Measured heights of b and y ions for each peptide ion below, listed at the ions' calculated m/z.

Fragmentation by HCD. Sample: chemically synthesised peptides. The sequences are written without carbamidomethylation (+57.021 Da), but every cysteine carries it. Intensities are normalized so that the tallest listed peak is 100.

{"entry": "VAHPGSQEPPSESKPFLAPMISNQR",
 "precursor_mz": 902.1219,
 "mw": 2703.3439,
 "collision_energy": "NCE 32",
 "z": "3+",
 "mz": [171.113, 175.119, 303.178, 308.172, 309.172, 417.220, 423.219, 452.220, 462.246, 504.252, 549.278, 608.783, 617.337, 637.340, 652.299, 677.337, 701.387, 748.377, 764.873, 806.379, 838.407, 845.430, 901.467, 903.432, 916.467, 930.468, 949.993, 1014.515, 1029.551, 1087.517, 1122.060, 1150.571, 1176.619, 1199.097, 1216.559, 1273.672, 1303.591, 1431.686, 1488.799, 1801.927, 1898.979],
 "relInt": [4, 9, 3, 66, 7, 2, 5, 3, 3, 8, 3, 2, 6, 5, 2, 7, 4, 5, 2, 43, 2, 100, 4, 6, 49, 4, 33, 3, 20, 4, 2, 2, 14, 24, 12, 98, 10, 5, 3, 2, 5],
 "annotation": ["b2", "y1", "y2", "b3", "y5^2", "y3", "y7^2", "b9^2", "b5", "y4", "b6", "b12^2", "y5", "y11^2", "b13^2", "b7", "y12^2", "y6", "b15^2", "b8", "b16^2", "y7", "y16^2", "b9", "y8", "b18^2", "y17^2", "y18^2", "y9", "b11", "y20^2", "y21^2", "y10", "y22^2", "b12", "y11", "b13", "b14", "y13", "y16", "y17"]}

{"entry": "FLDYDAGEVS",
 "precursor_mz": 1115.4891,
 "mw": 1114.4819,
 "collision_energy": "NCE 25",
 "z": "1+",
 "mz": [205.118, 261.160, 376.187, 462.219, 539.250, 577.246, 654.277, 725.314, 740.310, 782.336, 911.378, 1010.447],
 "relInt": [3, 12, 33, 6, 8, 10, 41, 40, 9, 28, 100, 59],
 "annotation": ["y2", "b2", "b3", "y5", "b4", "y6", "b5", "b6", "y7", "b7", "b8", "b9"]}

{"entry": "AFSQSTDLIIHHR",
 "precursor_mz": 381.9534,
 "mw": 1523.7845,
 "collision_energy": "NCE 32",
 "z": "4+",
 "mz": [156.593, 175.119, 219.113, 225.122, 281.664, 306.145, 312.178, 338.206, 394.748, 434.203, 449.237, 452.262, 502.785, 521.235, 546.301, 562.321, 675.405, 788.489, 903.516, 1004.564, 1091.596],
 "relInt": [1, 47, 26, 25, 23, 8, 47, 22, 16, 2, 89, 16, 4, 1, 4, 100, 37, 10, 5, 1, 1],
 "annotation": ["y2^2", "y1", "b2", "y3^2", "y4^2", "b3", "y2", "y5^2", "y6^2", "b4", "y3", "y7^2", "y8^2", "b5", "y9^2", "y4", "y5", "y6", "y7", "y8", "y9"]}

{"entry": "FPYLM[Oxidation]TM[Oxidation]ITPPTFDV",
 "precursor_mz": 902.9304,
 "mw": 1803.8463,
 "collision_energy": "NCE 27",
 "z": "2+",
 "mz": [118.086, 233.113, 380.182, 578.282, 675.335, 769.359, 776.383, 916.394, 1029.478, 1130.526, 1425.679],
 "relInt": [1, 5, 4, 5, 100, 2, 5, 3, 8, 40, 2],
 "annotation": ["y1", "y2", "y3", "y5", "y6", "b6", "y7", "b7", "b8", "b9", "b12"]}

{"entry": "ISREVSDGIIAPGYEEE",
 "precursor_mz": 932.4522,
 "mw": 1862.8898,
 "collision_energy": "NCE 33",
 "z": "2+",
 "mz": [148.060, 201.123, 277.103, 357.224, 406.146, 479.254, 486.267, 535.796, 569.209, 585.336, 626.230, 672.367, 723.283, 787.394, 794.320, 844.416, 957.500, 1070.584, 1141.621, 1295.695, 1458.759, 1587.801],
 "relInt": [10, 1, 7, 3, 3, 2, 3, 2, 4, 4, 1, 3, 100, 40, 25, 10, 31, 46, 95, 4, 3, 4],
 "annotation": ["y1", "b2", "y2", "b3", "y3", "b9^2", "b4", "b10^2", "y4", "b5", "y5", "b6", "y6", "b7", "y7", "b8", "b9", "b10", "b11", "b13", "b14", "b15"]}